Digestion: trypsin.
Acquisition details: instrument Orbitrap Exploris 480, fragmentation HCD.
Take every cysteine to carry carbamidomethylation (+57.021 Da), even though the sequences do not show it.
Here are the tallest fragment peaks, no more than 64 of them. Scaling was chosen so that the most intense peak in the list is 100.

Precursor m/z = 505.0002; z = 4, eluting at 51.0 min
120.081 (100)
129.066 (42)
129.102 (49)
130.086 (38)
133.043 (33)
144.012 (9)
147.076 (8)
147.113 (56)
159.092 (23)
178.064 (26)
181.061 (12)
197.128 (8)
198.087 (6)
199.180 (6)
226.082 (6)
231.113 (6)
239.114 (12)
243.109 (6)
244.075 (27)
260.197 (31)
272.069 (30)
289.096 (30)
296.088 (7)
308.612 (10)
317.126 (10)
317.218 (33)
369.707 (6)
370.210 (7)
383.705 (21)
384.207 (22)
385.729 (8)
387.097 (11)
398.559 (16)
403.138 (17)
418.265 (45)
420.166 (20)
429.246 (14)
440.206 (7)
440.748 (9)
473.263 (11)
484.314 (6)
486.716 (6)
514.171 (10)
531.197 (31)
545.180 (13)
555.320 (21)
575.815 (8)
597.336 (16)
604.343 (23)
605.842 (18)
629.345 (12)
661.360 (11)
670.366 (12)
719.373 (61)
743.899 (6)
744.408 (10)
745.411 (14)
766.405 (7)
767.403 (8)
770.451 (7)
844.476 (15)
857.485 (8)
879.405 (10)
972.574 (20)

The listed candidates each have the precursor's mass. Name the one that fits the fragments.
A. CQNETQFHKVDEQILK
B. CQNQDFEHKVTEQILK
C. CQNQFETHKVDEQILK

Candidate C, CQNQFETHKVDEQILK. Matching the b and y ions to the spectrum gives 9 for A, 7 for B and 13 for C.

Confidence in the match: 99%
Labelled peaks:
| m/z | ion |
|---|---|
| 147.11 | y1 |
| 260.20 | y2 |
| 745.41 | y6 |
| 844.48 | y7 |
| 972.57 | y8 |
| 555.32 | y9^2 |
| 605.84 | y10^2 |
| 670.37 | y11^2 |
| 743.90 | y12^2 |
| 289.10 | b2 |
| 403.14 | b3 |
| 531.20 | b4 |
| 879.41 | b14^2 |
| 129.10 | y1-18 |
| 130.09 | y1-17 |
| 484.31 | y4-17 |
| 597.34 | y10-17^2 |
| 661.36 | y11-18^2 |
| 272.07 | b2-17 |
| 514.17 | b4-17 |
| 133.04 | a1 |
| 239.11 | int. TH |
| 243.11 | int. QN |
| 120.08 | immonium F |